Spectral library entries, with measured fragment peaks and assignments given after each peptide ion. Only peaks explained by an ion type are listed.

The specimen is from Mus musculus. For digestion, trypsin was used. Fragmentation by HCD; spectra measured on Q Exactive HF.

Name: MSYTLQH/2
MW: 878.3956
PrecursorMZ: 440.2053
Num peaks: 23
136.076 68 imm Y
156.077 100 y1
187.145 10 int(TL-CO)
191.085 47 a2
197.128 7 int(TL-H2O)
215.139 12 int(TL)
219.080 12 b2
223.108 16 int(SY-CO)
237.123 6 int(YT-CO)
242.150 8 int(LQ)
247.108 7 int(YT-H2O)
251.103 17 int(SY)
265.118 9 int(YT)
266.124 23 y2-H2O
267.108 34 y2-NH3
284.134 14 y2
334.140 19 int(SYT-H2O)
343.197 7 int(TLQ)
352.149 13 int(SYT)
397.222 13 y3
498.267 19 y4
661.332 10 y5
748.365 12 y6
Chance of being right: 99%

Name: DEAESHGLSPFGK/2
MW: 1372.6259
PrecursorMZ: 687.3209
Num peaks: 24
120.081 18 imm F
129.102 96 y1-H2O
130.086 30 y1-NH3
147.113 40 y1
186.123 24 y2-H2O
201.086 24 int(EA)
201.123 14 int(LS)
204.134 85 y2
217.082 58 a2
245.076 100 b2
298.176 25 int(LSP)
316.114 37 b3
351.202 27 y3
421.728 14 y8²⁺
448.255 58 y4
535.288 29 y5
565.284 22 y11²⁺
705.392 45 y7
726.264 16 b7
839.351 16 b8
842.450 20 y8
908.371 19 b9-H2O
926.380 22 b9
929.483 25 y9
Chance of being right: 99%

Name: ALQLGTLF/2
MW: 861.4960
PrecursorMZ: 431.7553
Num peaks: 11
120.081 100 imm F
157.134 16 a2
166.086 52 y1
185.129 9 b2
214.154 4 int(LQ-CO)
242.150 10 int(LQ)
254.150 11 int(LGT-H2O)
272.161 4 int(LGT)
279.170 4 y2
313.187 12 b3
566.327 3 b6-H2O
Chance of being right: 90%